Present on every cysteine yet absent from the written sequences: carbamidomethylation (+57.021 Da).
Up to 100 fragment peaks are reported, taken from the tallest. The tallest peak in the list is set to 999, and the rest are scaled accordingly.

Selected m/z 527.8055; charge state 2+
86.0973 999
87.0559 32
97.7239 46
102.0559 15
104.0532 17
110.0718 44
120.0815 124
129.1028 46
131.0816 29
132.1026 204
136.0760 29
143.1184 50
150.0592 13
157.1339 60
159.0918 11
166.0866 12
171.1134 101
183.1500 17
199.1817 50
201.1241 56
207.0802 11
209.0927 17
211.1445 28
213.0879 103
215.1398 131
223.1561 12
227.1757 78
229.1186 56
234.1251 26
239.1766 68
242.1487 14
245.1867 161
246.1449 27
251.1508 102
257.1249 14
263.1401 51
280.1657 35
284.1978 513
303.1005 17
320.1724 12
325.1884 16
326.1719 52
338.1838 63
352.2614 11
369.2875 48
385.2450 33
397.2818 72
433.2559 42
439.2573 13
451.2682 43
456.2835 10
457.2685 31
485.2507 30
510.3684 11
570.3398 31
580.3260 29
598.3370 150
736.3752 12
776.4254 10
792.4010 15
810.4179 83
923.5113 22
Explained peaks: 132.1026: y1 +L, 245.1867: y2 +L, 457.2685: y4 +PD, 251.1508: b2 +LH, 338.1838: b3 +S, 451.2682: b4 +L, 598.3370: b5 +F, 810.4179: b7 +PD, 923.5113: b8 +L, 227.1757: y2-H2O, 439.2573: y4-H2O, 320.1724: b3-H2O, 433.2559: b4-H2O, 580.3260: b5-H2O, 792.4010: b7-H2O, 223.1561: a2, 570.3398: a5, 201.1241: internal SL, 213.0879: internal PD, 229.1186: internal DL, 326.1719: internal PDL, 485.2507: internal HSLF, 86.0973: L/I immonium, 110.0718: H immonium, 120.0815: F immonium
Sequence: LHSLFPDLL (confident)
Calculated monoisotopic mass: 1053.5859 Da; Mass error: +10.0 ppm; Intensity explained: 60%; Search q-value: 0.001; Source protein: Delta-aminolevulinic acid dehydratase (NEMVEDRAFT_v1g171543, A7SKC3); Residues: 110-118; Measured neutral mass: 1053.596 Da; Specificity: one end was not made by the enzyme; Stretches of unproven order: L1-H2, P6-D7

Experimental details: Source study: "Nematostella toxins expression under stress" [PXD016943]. The sample material stems from Nematostella vectensis. Experimental condition: material: whole polyps (3 females pooled); strain: North Carolina population; treatment: control (20 °C, normal conditions). Proteins were cut into peptides with trypsin. Tandem mass spectra were obtained on Q Exactive by means of HCD fragmentation.